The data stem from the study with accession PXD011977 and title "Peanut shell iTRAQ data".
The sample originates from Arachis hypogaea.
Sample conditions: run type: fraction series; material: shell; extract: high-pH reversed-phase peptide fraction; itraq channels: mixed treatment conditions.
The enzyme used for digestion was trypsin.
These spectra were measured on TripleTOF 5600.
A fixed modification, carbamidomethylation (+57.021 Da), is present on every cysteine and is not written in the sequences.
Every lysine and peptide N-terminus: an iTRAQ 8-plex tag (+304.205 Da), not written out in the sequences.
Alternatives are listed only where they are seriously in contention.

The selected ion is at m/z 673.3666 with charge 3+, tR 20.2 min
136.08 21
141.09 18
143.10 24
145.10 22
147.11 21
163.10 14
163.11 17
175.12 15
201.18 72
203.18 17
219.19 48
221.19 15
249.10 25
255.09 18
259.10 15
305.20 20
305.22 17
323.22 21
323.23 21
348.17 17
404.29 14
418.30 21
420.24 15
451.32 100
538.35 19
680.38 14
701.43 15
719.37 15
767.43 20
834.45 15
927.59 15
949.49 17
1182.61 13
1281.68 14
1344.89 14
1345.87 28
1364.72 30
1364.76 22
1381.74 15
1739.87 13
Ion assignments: 451.32: y1 | 834.45: b5
Sequence: EQ[Deamidated]ATVEIGFASEK
Posterior probability: 30%
Could also be: IMNQQREFESK (15%)
Precursor neutral mass: 2017.078 Da